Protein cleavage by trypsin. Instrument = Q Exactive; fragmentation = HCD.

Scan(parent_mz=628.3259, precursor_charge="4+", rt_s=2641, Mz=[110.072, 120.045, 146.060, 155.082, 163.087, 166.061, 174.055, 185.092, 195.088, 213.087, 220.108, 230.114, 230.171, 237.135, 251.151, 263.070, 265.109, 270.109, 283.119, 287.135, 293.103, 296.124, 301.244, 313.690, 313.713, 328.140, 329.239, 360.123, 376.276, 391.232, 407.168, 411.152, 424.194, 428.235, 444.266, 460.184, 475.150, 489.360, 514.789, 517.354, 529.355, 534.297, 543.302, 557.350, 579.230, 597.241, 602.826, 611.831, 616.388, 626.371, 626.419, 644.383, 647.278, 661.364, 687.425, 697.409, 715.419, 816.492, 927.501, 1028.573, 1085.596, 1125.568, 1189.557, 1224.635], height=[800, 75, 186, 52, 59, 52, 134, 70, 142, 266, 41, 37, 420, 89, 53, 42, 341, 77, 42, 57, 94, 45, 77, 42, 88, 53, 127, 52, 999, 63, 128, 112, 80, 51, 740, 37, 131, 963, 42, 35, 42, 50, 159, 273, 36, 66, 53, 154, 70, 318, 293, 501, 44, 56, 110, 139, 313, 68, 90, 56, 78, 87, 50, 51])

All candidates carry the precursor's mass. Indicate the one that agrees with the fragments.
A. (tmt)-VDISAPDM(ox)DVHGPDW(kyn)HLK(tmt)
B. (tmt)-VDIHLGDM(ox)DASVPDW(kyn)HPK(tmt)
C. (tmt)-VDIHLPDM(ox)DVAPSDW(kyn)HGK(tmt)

Option: A; peptide: (tmt)-VDISAPDM(ox)DVHGPDW(kyn)HLK(tmt). The b and y ion matches total 18 for A, 4 for B and 4 for C.

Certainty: fairly confident
Matched peaks:
  110.072 immonium H
  155.082 int GP
  185.092 int PD-CO
  195.088 int HG
  213.087 int PD
  230.171 tag ion
  237.135 int VH
  251.151 int HL
  263.070 int DM(ox)
  270.109 int GPD
  301.244 a1+
  313.713 y3++
  328.140 int W(kyn)H
  329.239 b1+
  360.123 int PDM(ox)
  376.276 y1+
  407.168 int HGPD
  444.266 b2+
  460.184 int GPDW(kyn)
  475.150 int PDM(ox)D
  489.360 y2+
  514.789 y6++
  529.355 a3+
  534.297 y7-H2O++
  543.302 y7++
  557.350 b3+
  602.826 y8-H2O++
  611.831 y8++
  616.388 a4+
  626.371 b4-H2O+
  626.419 y3+
  644.383 b4+
  661.364 y9++
  687.425 a5+
  697.409 b5-H2O+
  715.419 b5+
  816.492 y4+
  927.501 b7+
  1028.573 y6+
  1085.596 y7+
  1125.568 b9-CH4SO+
  1189.557 b9+
  1224.635 b10-CH4SO+